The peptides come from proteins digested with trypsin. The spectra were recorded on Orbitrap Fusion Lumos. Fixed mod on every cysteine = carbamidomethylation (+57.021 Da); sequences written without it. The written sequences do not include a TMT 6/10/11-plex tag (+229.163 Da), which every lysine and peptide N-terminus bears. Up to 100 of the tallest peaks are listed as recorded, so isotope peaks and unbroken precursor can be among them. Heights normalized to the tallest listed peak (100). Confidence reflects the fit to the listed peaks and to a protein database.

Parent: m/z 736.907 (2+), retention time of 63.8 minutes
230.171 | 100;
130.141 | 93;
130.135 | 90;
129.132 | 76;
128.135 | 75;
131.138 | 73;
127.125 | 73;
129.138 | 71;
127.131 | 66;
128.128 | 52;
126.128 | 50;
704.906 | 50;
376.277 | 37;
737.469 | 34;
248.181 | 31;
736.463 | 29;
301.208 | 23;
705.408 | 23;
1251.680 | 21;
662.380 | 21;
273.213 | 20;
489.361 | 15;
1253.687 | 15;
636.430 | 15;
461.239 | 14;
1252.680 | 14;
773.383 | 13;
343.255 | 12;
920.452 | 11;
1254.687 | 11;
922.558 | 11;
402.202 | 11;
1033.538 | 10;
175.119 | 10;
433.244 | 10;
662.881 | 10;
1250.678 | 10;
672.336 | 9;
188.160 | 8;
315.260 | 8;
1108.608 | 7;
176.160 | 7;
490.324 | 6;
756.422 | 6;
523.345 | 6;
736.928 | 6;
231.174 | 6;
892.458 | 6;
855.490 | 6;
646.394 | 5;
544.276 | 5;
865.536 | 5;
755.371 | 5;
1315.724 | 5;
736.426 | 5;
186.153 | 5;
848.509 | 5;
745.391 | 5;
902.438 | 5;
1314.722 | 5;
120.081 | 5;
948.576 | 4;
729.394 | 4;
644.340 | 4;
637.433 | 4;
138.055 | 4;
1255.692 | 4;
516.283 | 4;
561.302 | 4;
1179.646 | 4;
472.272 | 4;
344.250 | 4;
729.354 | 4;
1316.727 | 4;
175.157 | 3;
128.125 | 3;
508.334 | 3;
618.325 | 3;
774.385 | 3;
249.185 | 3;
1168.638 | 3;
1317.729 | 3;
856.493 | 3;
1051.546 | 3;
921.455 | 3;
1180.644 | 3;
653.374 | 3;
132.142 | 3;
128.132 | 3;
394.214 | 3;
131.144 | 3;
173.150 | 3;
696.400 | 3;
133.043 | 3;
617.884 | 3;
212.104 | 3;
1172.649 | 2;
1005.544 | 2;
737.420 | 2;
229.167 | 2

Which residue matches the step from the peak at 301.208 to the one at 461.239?
For a gap of 160.031, the match is cysteine (C) with carbamidomethylation, with residue mass 160.031.

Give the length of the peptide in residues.
Length: 8 residues.

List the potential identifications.
ACM[Oxidation]QTFLK
Estimated probability: 99%

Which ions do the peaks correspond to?
y1 +K: 376.277
y2 +L: 489.361
y3 +F: 636.430
y5 +QT: 865.536
b1 +A: 301.208
b2 +C: 461.239
y5-NH3: 848.509
y6-CH4SO: 948.576
y7-CH4SO: 1108.608
b3-CH4SO: 544.276
b4-CH4SO: 672.336
b5-CH4SO: 773.383
b6-CH4SO: 920.452
b7-CH4SO: 1033.538
a1: 273.213
a2: 433.244
parent-CH4SO^2: 704.906
imm F: 120.081
imm C(cam): 133.043
cleaved tag: 230.171
reporter ion: 126.128
reporter ion: 127.125
reporter ion: 127.131
reporter ion: 128.125
reporter ion: 128.128
reporter ion: 128.132
reporter ion: 128.135
reporter ion: 129.132
reporter ion: 129.138
reporter ion: 130.135
reporter ion: 130.141
reporter ion: 131.138
reporter ion: 131.144
reporter ion isotope: 132.142
cleaved tag isotope: 231.174
y3 isotope: 637.433
parent-CH4SO^2 isotope: 705.408
b5-CH4SO isotope: 774.385
b6-CH4SO isotope: 921.455

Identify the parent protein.
Dystonin (Dst, Q91ZU6), residues 5143 to 5150.

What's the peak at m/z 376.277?
At m/z 376.277 the ion is y1, which denotes the last residue (K), charge 1+.

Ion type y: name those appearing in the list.
y1, y2, y3 and y5.

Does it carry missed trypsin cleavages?
No missed sites.